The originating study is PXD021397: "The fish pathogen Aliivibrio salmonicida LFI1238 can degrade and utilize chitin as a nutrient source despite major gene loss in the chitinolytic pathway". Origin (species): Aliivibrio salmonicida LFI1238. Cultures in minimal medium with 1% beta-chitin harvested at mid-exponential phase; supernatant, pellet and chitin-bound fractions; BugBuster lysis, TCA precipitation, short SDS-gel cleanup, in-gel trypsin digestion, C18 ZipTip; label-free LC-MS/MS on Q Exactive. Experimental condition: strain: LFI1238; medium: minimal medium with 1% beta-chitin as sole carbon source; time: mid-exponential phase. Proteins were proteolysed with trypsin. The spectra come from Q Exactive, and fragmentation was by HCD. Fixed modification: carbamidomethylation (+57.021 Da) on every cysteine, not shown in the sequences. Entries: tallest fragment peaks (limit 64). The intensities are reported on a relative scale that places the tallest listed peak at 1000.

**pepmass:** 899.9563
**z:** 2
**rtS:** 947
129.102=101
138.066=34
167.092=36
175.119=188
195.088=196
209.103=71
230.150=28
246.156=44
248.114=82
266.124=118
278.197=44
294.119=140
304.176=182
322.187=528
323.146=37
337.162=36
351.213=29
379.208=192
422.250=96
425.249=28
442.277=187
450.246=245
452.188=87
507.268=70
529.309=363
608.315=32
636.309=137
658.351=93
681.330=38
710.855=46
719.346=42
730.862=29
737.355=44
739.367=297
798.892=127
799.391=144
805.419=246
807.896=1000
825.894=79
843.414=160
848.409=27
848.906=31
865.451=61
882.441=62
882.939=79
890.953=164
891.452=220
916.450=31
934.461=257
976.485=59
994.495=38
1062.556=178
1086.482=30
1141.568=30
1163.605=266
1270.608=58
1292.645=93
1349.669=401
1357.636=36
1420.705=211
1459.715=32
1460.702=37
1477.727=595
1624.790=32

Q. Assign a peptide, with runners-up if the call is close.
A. LAHGAGETKEFESPVAR
Estimated confidence: near certain, 99%
Alternative assignments: none close

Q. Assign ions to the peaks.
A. 807.896: y15++, 1477.727: y14, 322.187: b3, 1349.669: y12, 529.309: y5, 739.367: y14++, 1163.605: y10, 934.461: y8, 805.419: y7, 450.246: b5, 891.452: prec-NH3++, 1420.705: y13, 195.088: HG internal, 379.208: b4, 175.119: y1, 442.277: y4, 304.176: b3-H2O, 1062.556: y9, 890.953: prec-H2O++, 843.414: y16++, 799.391: y15-NH3++, 636.309: b7, 798.892: y15-H2O++, 266.124: AHG internal, 422.250: a5, 658.351: y6, 1292.645: y11, 209.103: AH internal, 507.268: b6, 865.451: b9, 976.485: b10-H2O, 1270.608: b12, 710.855: y13++, 246.156: y2, 737.355: b8, 719.346: b8-H2O, 994.495: b10, 1460.702: y14-NH3, 323.146: HGAG internal, 167.092: HG-CO internal, 1357.636: b13, 337.162: AHGA internal, 1624.790: b16, 1459.715: y14-H2O, 608.315: a7, 916.450: y8-H2O, 1141.568: b11, 351.213: a4, 425.249: y4-NH3, 230.150: TK internal

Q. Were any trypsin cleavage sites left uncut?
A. 1 left uncut: after K9.

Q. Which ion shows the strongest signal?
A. It is y15++ at m/z 807.896: the last 15 residues (HGAGETKEFESPVAR), charge 2+.

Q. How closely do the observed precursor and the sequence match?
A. The error is -1.6 ppm, given a calculated m/z of 899.9578.

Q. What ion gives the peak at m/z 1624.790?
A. It is b16 at m/z 1624.790: the first 16 residues (LAHGAGETKEFESPVA), charge 1+.